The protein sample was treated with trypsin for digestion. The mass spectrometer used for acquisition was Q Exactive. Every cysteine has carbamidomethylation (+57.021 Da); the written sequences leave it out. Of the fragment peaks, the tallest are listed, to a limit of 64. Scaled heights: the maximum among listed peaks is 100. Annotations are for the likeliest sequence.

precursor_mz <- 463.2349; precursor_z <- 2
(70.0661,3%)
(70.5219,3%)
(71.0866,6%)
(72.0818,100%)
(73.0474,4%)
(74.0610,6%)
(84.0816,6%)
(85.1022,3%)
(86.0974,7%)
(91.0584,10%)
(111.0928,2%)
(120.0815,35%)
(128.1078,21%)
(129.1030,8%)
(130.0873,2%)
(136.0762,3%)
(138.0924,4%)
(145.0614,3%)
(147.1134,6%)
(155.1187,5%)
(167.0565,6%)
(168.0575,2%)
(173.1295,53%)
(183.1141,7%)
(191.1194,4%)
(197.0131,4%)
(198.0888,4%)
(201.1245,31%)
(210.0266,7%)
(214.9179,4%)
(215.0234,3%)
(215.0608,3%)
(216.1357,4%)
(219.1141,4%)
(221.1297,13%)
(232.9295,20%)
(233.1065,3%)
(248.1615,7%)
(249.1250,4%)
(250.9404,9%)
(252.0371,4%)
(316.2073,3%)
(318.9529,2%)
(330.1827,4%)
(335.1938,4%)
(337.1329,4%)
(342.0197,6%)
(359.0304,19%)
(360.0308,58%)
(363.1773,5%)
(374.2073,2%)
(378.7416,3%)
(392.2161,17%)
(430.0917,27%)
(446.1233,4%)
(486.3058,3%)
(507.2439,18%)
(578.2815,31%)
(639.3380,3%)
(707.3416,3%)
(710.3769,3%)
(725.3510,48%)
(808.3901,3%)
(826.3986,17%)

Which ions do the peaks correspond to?
- 147.11: y1
- 248.16: y2
- 335.19: y3
- 392.22: y4
- 507.24: y5
- 578.28: y6
- 725.35: y7
- 363.18: y7++
- 826.40: y8
- 201.12: b2
- 129.10: y1-H2O
- 130.09: y1-NH3
- 374.21: y4-H2O
- 707.34: y7-H2O
- 808.39: y8-H2O
- 183.11: b2-H2O
- 330.18: b3-H2O
- 173.13: a2
- 145.06: int(GS)
- 191.12: int(FA-CO)
- 219.11: int(FA)
- 221.13: int(TF-CO)
- 249.13: int(TF)
- 72.08: Imm-V
- 74.06: Imm-T
- 84.08: Imm-K-NH3
- 120.08: Imm-F

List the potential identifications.
#1 VTFADGSTK 0.99

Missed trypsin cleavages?
No site was missed.